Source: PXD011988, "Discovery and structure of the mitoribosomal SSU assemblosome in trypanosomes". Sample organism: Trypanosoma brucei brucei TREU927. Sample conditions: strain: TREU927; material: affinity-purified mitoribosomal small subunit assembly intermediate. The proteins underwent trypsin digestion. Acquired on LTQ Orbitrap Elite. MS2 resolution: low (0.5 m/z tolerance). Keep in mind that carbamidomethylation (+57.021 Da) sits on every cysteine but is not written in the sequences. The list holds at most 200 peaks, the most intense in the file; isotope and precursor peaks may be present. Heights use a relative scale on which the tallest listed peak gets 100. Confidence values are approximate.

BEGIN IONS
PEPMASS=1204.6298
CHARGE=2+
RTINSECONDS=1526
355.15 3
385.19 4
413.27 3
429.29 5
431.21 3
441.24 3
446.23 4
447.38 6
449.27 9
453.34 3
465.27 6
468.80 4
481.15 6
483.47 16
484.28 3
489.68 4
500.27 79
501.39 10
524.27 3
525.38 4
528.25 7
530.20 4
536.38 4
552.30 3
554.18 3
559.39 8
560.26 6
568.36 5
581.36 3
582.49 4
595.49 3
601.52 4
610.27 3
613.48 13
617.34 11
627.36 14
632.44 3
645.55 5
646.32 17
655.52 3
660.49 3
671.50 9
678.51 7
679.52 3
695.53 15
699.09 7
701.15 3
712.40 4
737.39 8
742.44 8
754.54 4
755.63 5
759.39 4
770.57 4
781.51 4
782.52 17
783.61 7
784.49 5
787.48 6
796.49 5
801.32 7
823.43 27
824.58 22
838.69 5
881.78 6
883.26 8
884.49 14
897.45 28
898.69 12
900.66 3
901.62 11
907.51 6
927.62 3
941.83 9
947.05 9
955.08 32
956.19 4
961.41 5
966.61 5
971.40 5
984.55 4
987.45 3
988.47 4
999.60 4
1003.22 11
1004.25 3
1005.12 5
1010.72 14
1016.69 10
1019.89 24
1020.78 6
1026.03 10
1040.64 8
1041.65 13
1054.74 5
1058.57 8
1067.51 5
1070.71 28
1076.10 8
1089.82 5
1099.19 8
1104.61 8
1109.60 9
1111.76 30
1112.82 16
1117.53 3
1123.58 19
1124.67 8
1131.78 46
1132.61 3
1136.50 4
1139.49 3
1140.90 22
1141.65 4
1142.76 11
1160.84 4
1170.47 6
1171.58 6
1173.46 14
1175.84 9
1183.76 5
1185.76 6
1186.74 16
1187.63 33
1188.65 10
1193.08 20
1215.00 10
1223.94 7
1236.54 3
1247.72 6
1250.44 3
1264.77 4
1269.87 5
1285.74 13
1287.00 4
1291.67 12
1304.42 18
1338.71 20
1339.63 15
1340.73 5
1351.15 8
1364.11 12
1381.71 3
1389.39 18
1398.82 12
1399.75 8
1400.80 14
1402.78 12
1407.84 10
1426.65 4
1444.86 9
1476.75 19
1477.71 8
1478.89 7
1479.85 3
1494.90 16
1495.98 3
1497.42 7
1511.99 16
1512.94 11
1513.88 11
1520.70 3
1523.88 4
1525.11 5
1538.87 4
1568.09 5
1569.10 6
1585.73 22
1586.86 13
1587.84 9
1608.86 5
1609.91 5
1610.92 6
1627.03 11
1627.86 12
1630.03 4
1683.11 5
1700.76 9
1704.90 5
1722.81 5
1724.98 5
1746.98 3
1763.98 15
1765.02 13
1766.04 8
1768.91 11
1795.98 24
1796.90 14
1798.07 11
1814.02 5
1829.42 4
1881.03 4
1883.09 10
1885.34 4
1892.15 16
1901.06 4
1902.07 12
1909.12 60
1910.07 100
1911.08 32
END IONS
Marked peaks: 500.27 = y4, 613.48 = y5 +L, 823.43 = y7 +PI, 1070.71 = y9 +SC, 1141.65 = y10 +A, 1285.74 = y12 +SG, 1398.82 = y13 +L, 1511.99 = y14 +L, 1627.03 = y15 +D, 1763.98 = y16 +H, 1901.06 = y17 +H, 1076.10 = y19^2 +LH, 1111.76 = y20^2 +A, 782.52 = b7, 897.45 = b8 +D, 1123.58 = b10 +LL, 1338.71 = b13 +SGA, 1585.73 = b15 +SC, 1795.98 = b17 +PI, 1909.12 = b18 +L, 955.08 = b18^2, 1131.78 = b21^2 +PQQ, 1381.71 = y13-NH3, 1494.90 = y14-NH3, 1608.86 = y15-H2O, 627.36 = b6-H2O, 1407.84 = b14-H2O, 617.34 = a6, 1010.72 = b9 or y18-H2O^2, 501.39 = y4 iso1, 783.61 = b7 iso1, 1124.67 = b10 iso1, 1339.63 = b13 iso1, 1399.75 = y13 iso1, 1495.98 = y14-NH3 iso1, 1512.94 = y14 iso1, 1586.86 = b15 iso1, 1627.86 = y15 iso1, 1765.02 = y16 iso1, 1796.90 = b17 iso1
Putative peptide: SVALHHHDLLSGASCPILPQQK (confidence 0.99)
Modified residues: only the fixed ones
Backbone bonds with an ion: 14 of 21
Source protein: Rhodanese domain-containing protein (Tb09.160.5050, Q38EP7)
Location: 75-96
Observed mass: 2407.245 Da
Residues whose order the peaks leave open: S1-V2, L4-H5, S11-G12, S14-C15, P16-I17, P19-Q21